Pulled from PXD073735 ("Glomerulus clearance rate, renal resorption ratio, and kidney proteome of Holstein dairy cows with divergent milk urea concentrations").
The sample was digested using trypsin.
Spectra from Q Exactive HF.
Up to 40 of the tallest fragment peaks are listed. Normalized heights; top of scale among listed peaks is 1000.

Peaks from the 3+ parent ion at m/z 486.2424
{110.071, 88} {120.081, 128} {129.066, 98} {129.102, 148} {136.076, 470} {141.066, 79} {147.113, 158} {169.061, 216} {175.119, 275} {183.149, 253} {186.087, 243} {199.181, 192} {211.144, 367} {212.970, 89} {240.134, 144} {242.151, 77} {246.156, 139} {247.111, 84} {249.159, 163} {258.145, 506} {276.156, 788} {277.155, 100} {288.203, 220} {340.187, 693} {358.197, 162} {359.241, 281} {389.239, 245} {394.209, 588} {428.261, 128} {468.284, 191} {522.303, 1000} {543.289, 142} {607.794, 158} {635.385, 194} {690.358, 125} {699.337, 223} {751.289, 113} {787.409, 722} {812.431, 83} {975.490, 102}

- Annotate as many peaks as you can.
  Imm-Y 136.076 | y1 175.119 | y2 246.156 | b2 247.111 | y3 359.241 | y4 522.303 | y5 635.385 | b7 751.289

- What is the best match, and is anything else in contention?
  VM[Oxidation]QSSSDAIYLAR - 99%

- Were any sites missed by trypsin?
  No site was missed.

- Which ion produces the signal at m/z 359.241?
  m/z 359.241 is due to y3, that is, the last 3 residues (LAR), charge 1+.

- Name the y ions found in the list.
  y1, y2, y3, y4 and y5.